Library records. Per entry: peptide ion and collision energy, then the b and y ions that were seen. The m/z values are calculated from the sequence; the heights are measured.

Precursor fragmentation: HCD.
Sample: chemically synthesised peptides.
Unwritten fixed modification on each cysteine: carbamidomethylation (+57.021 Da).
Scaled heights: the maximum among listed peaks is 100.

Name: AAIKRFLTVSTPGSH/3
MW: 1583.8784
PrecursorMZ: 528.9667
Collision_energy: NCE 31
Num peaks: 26
143.081 17 b2
156.077 85 y1
199.095 11 y4^2+
243.109 13 y2
256.166 6 b3
300.130 7 y3
397.183 100 y4
400.761 7 b7^2+
451.285 15 b8^2+
498.231 15 y5
500.819 9 b9^2+
544.335 6 b10^2+
585.263 37 y6
594.859 7 b11^2+
601.320 7 y11^2+
665.367 24 y12^2+
671.896 4 b13^2+
684.331 11 y7
715.412 6 b14^2+
721.909 22 y13^2+
757.428 4 y14^2+
785.379 9 y8
800.514 7 b7
901.562 4 b8
1000.630 4 b9
1188.710 4 b11

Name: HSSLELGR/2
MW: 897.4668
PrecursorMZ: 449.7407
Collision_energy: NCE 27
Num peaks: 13
175.119 7 y1
225.098 40 b2
232.140 2 y2
312.130 3 b3
345.224 13 y3
425.214 2 b4
474.267 7 y4
554.257 5 b5
587.351 10 y5
667.341 2 b6
674.383 62 y6
724.362 2 b7
761.415 100 y7

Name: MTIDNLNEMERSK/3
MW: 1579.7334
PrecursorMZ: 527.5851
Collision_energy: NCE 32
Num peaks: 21
147.113 6 y1
233.095 33 b2
234.145 5 y2
325.668 2 y5^2+
390.189 3 y6^2+
390.246 14 y3
447.211 8 y7^2+
461.206 2 b4
503.753 9 y8^2+
519.289 20 y4
560.774 39 y9^2+
575.249 5 b5
618.288 89 y10^2+
650.329 38 y5
674.830 100 y11^2+
725.354 87 y12^2+
779.372 36 y6
893.415 71 y7
1006.499 16 y8
1120.542 13 y9
1235.568 32 y10